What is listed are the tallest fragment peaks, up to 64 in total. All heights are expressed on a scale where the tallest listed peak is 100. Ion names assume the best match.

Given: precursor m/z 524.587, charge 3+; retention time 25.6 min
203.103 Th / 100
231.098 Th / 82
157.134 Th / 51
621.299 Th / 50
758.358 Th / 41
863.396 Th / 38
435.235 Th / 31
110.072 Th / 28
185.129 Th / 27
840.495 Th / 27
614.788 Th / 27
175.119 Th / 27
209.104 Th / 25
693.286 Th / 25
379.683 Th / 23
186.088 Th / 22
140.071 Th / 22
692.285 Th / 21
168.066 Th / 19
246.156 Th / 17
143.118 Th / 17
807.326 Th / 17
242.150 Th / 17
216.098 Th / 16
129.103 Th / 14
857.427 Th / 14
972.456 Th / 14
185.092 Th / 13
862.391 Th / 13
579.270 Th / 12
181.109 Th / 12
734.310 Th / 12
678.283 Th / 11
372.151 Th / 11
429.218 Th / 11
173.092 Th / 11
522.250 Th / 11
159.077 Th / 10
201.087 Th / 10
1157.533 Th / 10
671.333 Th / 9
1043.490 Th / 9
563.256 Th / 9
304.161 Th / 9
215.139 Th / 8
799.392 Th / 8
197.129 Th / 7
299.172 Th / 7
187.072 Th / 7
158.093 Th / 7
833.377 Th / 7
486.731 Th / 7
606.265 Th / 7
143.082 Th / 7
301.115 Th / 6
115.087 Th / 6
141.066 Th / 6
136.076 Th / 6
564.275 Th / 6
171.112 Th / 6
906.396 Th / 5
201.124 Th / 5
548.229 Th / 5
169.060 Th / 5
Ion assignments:
110.072: immonium H
136.076: immonium Y
157.134: int. IA-CO
158.093: y1-NH3
159.077: int. AD-CO
175.119: y1
185.129: int. IA
186.088: int. AN
187.072: int. AD
203.103: a2
231.098: b2
299.172: int. IAN
301.115: int. NAD
372.151: int. ANAD
379.683: y6++
429.218: y7++
435.235: y3
486.731: y8++
522.250: y9++
564.275: y4
579.270: y10++
614.788: y11++
621.299: y5
671.333: y12++
758.358: y6
857.427: y7
972.456: y8
1043.490: y9
1157.533: y10
Call: TEIANADVHGEPYR (high, 99%)
Molecular formula: C67H102N20O24
Calculated monoisotopic mass: 1570.7376 Da
Backbone bonds with an ion: 11 of 13
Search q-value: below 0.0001
Protein: Alpha-2-macroglobulin (MXAN_2417, Q1D9N6)
Species: Myxococcus xanthus
Observed mass: 1570.739 Da
Order not shown by the fragments: T1-E2, P12-Y13

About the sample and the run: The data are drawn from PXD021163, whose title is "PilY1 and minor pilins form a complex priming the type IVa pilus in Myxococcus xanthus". The sample analysed here came from Myxococcus xanthus DK 1622. Sample details: strain: DK1622 derivative. The proteins had been digested by trypsin. MS instrument: Q Exactive.